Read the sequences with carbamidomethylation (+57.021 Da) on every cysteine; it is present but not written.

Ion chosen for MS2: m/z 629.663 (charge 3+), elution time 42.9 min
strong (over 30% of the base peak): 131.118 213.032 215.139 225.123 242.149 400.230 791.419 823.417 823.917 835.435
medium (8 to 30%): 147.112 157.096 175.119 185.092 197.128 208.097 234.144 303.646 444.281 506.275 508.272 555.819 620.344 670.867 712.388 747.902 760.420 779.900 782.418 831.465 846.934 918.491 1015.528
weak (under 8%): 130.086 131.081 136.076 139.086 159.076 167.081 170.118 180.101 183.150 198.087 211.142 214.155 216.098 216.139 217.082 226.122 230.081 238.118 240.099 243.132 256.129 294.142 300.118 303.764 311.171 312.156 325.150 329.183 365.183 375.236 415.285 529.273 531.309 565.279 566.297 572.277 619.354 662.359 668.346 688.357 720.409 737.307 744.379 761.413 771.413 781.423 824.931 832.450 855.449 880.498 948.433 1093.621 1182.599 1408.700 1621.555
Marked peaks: 175.119 is y1, 214.155 is a2, 225.123 is b2-NH3, 242.149 is b2, 311.171 is b3-H2O, 312.156 is b3-NH3, 329.183 is b3, 400.230 is y3, 529.273 is y4, 555.819 is y10++, 620.344 is y11++, 662.359 is y12-NH3++, 668.346 is y5-NH3, 670.867 is y12++, 744.379 is b14++, 747.902 is y14-CH4SO++, 779.900 is y14++, 781.423 is y6-NH3, 791.419 is y15-CH4SO++, 823.417 is y15++, 823.917 is y15++ iso1, 880.498 is y7-NH3
Best match: LQSAM[Oxidation]TEGGVVLREPQR (confidence 0.99)
Mods: oxidation on M5
Intensity explained: 41%
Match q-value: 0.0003
Protein match: Large ribosomal subunit protein uL18m (MRPL18, Q9H0U6)
Protein positions: 161-177
Order not shown by the fragments: L1-Q2, A4-M5, G8-R13, P15-Q16
Probable second peptide in the scan: EIPSATQSPISK, charge 2, m/z 629.34; its peaks: 147.112 is y1, 234.144 is y2, 243.132 is b2, 444.281 is y4, 531.309 is y5, 760.420 is y7, 918.491 is y9

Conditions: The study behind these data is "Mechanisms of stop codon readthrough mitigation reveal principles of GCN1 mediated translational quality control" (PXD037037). The study's record names Caenorhabditis elegans and Homo sapiens. Proteolysis: trypsin. Spectra were acquired by HCD fragmentation; the instrument was Q Exactive HF.